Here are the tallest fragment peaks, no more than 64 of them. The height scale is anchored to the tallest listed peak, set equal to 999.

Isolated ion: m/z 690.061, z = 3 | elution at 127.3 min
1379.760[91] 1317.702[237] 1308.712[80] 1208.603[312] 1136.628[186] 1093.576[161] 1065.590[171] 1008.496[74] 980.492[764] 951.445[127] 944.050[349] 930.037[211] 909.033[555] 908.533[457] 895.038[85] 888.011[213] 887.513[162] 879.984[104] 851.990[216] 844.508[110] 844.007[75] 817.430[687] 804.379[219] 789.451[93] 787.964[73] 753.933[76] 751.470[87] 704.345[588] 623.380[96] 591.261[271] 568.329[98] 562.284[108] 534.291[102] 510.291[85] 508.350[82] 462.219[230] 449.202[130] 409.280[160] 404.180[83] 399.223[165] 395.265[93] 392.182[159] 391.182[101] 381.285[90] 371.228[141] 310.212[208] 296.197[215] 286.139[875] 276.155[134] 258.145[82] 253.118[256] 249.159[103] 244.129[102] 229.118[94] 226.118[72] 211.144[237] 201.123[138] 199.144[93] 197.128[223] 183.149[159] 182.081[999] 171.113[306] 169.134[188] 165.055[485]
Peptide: LPVVVDKPVLIRVEEEAY
Probability: 0.99
Calculated monoisotopic mass: 2067.1616 Da
Intensity explained: 34%
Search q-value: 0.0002
Protein: Homoserine dehydrogenase (thrA, O67677)
Position in protein: 418-435
Precursor neutral mass: 2067.161 Da
Residues whose order the peaks leave open: L1-P2, P8-L10, I11-E15
Matched peaks:
y1	182.081
a2	183.149
b2	211.144
y2	253.118
internal PVV	296.197
b3	310.212
a4	381.285
internal PVVV	395.265
b4	409.280
b5	508.350
internal PVVVD	510.291
b6	623.380
b7	751.470
b15++	844.007
b15++ iso1	844.508
y15++	879.984
b16++	908.533
b16++ iso1	909.033
b17++	944.050
y8	1008.496
y11	1317.702

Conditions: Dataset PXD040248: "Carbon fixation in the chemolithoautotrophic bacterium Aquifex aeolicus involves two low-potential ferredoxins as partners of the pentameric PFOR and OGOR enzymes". The origin of the sample is Aquifex aeolicus. Experimental condition: strain: VF5; material: cells; medium: SME mineral medium with H2/CO2 and thiosulfate; time: late exponential phase; extract: soluble fraction. The digesting enzyme was trypsin. Fragmentation by HCD; spectra measured on Q Exactive.